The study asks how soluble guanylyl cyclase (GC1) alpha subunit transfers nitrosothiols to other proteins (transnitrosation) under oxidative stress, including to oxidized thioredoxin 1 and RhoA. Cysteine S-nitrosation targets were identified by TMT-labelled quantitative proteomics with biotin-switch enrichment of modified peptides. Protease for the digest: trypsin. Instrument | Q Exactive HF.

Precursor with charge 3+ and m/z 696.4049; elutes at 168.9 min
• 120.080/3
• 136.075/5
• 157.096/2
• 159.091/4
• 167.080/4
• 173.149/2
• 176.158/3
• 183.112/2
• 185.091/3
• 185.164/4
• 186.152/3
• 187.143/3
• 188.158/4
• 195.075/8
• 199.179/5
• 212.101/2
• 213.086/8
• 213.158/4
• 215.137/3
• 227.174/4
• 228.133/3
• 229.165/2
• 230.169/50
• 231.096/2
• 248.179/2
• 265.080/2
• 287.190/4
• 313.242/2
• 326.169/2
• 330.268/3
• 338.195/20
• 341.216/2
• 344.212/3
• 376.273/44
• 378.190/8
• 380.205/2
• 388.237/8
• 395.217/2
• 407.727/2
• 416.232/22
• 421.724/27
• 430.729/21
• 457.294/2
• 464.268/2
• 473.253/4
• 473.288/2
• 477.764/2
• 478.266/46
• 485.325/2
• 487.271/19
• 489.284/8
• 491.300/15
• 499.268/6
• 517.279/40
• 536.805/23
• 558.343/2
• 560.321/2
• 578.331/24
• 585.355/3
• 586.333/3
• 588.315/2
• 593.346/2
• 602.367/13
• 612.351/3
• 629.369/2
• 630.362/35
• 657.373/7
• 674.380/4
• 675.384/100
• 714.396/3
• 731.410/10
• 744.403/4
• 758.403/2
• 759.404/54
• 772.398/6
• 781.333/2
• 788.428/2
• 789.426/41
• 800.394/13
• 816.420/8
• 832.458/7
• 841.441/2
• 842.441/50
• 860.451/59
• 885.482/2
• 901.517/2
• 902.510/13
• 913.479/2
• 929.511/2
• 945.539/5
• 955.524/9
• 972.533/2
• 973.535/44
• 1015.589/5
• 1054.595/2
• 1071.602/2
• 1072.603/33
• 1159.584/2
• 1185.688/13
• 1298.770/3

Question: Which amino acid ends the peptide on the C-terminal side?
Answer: Residue: lysine (K).

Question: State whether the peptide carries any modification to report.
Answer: Yes, this peptide carries a TMT 6/10/11-plex tag on the N-terminus and a TMT 6/10/11-plex tag on K15.

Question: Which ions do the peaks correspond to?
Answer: y(1) 376.273 | y(2) 491.300 | y(3) 578.331 | y(4) 675.384 | y(4)^2 338.195 | y(5) 789.426 | y(5)^2 395.217 | y(6) 902.510 | y(7) 1015.589 | b(1) 287.190 | b(2) 416.232 | b(3) 517.279 | b(4) 630.362 | b(5) 759.404 | b(6) 860.451 | b(7) 973.535 | b(8) 1072.603 | b(9) 1185.688 | b(10) 1298.770 | y(2)-H2O 473.288 | y(3)-H2O 560.321 | y(4)-H2O 657.373 | y(5)-NH3 772.398 | y(6)-NH3 885.482 | b(3)-H2O 499.268 | b(4)-H2O 612.351 | b(6)-H2O 842.441 | b(7)-H2O 955.524 | b(8)-H2O 1054.595 | a(2) 388.237 | a(3) 489.284 | a(4) 602.367 | a(5) 731.410 | a(6) 832.458 | a(7) 945.539 | int(PS-CO) 157.096 | int(PS-H2O) 167.080 | int(PS) 185.091 | int(LV-CO) 185.164 | int(TL-CO) 187.143 | int(LL-CO) 199.179 | int(NP) 212.101 | int(ET-H2O) 213.086 | int(LV) 213.158 | int(TL) 215.137 | int(LL) 227.174 | int(LN) 228.133 | int(ET) 231.096 | int(LLN) 341.216 | whole tag 230.169

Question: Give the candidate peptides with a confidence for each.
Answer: [+229.1629]-GETLETLVLLNPSDK[+229.1629]
Confidence in the match: secure, 99%

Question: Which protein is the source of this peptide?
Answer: Microtubule-associated protein 1S (Map1s, Q8C052, Mus musculus), residues 85 to 99 (not unique: other genes encoding it, 2).

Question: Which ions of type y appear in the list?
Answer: y1, y2, y3, y4, y5, y6 and y7.